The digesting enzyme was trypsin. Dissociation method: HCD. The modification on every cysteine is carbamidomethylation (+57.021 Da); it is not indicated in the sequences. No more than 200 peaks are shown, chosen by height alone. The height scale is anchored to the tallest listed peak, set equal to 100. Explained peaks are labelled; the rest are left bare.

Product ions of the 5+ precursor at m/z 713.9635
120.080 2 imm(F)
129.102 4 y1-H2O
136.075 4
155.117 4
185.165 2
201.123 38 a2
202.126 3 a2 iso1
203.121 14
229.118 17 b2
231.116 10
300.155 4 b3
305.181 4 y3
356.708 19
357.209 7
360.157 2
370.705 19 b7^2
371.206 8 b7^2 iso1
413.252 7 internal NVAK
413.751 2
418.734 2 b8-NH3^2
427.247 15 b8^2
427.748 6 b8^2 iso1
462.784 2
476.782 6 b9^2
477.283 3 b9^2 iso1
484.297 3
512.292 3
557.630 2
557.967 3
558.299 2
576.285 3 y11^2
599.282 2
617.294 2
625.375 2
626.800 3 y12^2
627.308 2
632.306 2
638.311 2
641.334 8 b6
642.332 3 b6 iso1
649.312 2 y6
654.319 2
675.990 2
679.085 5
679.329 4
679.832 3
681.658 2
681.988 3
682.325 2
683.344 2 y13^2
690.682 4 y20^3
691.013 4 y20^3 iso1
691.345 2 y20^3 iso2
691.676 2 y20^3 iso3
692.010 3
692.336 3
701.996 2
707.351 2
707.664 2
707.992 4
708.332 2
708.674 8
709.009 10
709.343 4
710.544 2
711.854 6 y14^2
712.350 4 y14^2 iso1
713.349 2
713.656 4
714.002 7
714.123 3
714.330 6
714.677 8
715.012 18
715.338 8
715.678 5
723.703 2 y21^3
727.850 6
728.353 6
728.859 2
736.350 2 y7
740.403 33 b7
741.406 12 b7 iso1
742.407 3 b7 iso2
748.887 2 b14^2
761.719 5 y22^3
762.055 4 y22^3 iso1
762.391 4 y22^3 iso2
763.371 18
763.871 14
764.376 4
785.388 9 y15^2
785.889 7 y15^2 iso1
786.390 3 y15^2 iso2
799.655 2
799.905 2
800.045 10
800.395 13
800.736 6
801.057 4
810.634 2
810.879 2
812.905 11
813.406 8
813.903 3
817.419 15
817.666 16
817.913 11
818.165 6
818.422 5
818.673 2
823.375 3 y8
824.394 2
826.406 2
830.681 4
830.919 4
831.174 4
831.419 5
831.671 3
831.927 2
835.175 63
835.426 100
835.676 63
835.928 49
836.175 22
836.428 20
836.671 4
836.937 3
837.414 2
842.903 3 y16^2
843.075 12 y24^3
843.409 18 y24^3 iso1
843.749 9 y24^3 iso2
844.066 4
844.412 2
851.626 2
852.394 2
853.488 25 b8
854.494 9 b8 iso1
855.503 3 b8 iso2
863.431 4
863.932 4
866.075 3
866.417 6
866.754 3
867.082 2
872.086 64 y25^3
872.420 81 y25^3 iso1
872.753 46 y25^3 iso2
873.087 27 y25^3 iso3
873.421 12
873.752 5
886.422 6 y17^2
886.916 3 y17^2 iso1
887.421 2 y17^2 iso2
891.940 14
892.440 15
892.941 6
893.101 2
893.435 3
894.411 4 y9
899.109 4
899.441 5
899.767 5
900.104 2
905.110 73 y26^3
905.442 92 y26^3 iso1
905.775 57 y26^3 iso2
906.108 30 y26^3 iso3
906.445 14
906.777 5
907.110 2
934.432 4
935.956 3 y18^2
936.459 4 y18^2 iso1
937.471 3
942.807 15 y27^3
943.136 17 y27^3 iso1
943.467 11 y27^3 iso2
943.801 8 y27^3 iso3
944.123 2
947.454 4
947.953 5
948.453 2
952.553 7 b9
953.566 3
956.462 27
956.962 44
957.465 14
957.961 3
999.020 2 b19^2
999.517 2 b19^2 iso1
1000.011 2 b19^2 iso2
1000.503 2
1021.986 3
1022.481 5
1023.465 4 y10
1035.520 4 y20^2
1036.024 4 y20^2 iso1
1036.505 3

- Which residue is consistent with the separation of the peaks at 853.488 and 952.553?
  That is a gap of 99.065, so it matches valine (V) (residue mass 99.068).

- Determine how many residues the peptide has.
  Residue count: 34.

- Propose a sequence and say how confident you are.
  DLAARNVLVSEDNVAKVSDFGLTKEASSTQDTGK [confident]

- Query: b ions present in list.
  b2, b3, b6, b7, b8, b9, b14 and b19.

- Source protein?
  Tyrosine-protein kinase CSK (CSK, P41240), residues 314 to 347.

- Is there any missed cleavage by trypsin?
  3, located after R5, K16 and K24.

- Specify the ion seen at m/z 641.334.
  The peak at m/z 641.334 is the ion b6, which here means the first 6 residues (DLAARN), charge 1+.